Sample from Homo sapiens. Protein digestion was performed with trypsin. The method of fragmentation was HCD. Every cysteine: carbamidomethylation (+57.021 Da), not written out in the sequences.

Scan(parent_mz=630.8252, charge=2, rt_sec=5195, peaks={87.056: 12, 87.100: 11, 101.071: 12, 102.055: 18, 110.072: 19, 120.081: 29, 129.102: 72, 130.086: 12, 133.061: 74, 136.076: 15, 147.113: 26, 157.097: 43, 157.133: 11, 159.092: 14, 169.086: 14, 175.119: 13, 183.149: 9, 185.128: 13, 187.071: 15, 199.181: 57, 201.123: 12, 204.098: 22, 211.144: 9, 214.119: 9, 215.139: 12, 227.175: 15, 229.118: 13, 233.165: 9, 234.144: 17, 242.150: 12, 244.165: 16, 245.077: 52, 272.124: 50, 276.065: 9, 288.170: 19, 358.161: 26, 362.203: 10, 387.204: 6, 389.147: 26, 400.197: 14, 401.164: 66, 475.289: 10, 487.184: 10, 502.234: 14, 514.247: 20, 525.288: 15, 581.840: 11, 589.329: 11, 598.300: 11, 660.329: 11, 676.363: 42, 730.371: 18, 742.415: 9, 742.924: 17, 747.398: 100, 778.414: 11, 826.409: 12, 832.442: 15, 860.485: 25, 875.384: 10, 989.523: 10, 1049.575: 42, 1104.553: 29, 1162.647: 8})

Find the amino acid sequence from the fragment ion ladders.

The precursor appears at m/z 630.8252 with charge 2+; its neutral mass is 1259.636 Da.

Reading the y ions from the C-terminus, with water plus a proton (19.018) as the start:
y1 147.113: +128.095 = K
y2 234.144: +87.031 = S
y3 362.203: +128.059 = Q
y4 475.289: +113.086 = L/I
y5 589.329: +114.040 = N
y6 676.363: +87.034 = S
y7 747.398: +71.035 = A
y8 860.485: +113.087 = L/I
y9 989.523: +129.038 = E
y10 1104.553: +115.030 = D
Gap from the last y ion to MH+: 156.09 = possibly R, or G + V

Starting from a proton (1.007), the b series reads from the N-terminus:
b ion 157.097: +156.090 = possibly R, or G + V
b ion 272.124: +115.027 = D
b ion 401.164: +129.040 = E
b ion 514.247: +113.083 = L/I

Together the steps give (156.090 Da)DELASNLQSK, with each open stretch written as its mass. L = Leu or Ile.

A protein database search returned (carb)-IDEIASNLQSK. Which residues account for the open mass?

156.090: (carb)-I, 156.090 by calculation
Calculated mass 1259.636 Da; observed 1259.636 Da.

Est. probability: 99%
What each peak is: {"87.056": "immonium N", "101.071": "immonium Q", "102.055": "immonium E", "129.102": "a(1)", "130.086": "y(1)-NH3", "147.113": "y(1)", "157.097": "b(1)", "157.133": "internal IA-CO", "185.128": "internal IA", "234.144": "y(2)", "242.150": "internal LQ", "245.077": "internal DE", "272.124": "b(2)", "358.161": "internal DEI", "362.203": "y(3)", "401.164": "b(3)", "475.289": "y(4)", "514.247": "b(4)", "589.329": "y(5)", "676.363": "y(6)", "730.371": "y(7)-NH3", "747.398": "y(7)", "860.485": "y(8)", "989.523": "y(9)", "1104.553": "y(10)"}